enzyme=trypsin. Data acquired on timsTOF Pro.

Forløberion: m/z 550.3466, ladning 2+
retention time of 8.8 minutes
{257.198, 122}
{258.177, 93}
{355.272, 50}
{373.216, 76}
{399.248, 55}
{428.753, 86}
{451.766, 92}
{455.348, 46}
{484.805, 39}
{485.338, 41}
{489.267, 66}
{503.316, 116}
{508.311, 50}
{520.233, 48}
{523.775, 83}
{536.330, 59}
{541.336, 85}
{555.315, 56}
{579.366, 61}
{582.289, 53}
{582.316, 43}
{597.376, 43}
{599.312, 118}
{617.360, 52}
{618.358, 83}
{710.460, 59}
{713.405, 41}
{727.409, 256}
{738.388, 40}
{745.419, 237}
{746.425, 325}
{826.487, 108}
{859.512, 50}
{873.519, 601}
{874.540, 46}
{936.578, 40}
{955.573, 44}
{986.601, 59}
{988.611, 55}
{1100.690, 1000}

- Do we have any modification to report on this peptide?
  Nope.

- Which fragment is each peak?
  - 257.198: y2-H2O
- 355.272: b3
- 373.216: y6(2+)
- 428.753: y7-NH3(2+)
- 484.805: y8-H2O(2+)
- 503.316: y4
- 541.336: prec-H2O(2+)
- 579.366: b5-H2O
- 597.376: b5
- 617.360: y5
- 710.460: b6
- 727.409: y6-H2O
- 745.419: y6
- 873.519: y7
- 986.601: y8

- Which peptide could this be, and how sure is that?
  1) LLKQNLDKK (prob. 0.99)